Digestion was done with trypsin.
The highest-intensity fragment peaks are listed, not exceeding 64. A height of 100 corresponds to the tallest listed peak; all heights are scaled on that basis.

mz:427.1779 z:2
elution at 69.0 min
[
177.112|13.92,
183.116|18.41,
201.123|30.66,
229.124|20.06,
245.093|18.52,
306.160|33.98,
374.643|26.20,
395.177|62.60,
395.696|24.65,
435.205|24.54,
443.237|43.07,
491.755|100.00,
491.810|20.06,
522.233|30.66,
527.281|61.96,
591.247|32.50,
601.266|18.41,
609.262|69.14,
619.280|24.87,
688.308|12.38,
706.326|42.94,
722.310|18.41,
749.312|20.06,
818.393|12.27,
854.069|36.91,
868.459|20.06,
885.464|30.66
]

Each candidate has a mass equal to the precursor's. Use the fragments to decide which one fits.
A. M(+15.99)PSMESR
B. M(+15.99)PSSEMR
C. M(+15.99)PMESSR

Candidate B. Matched fragment ions of the b and y series: 4 for A, 6 for B and 3 for C.

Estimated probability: 99%
Ions assigned: b2 = 245.093 | y2 = 306.160 | y3 = 435.205 | y4 = 522.233 | y5-H2O = 591.247 | y5 = 609.262 | y6-H2O = 688.308 | y6 = 706.326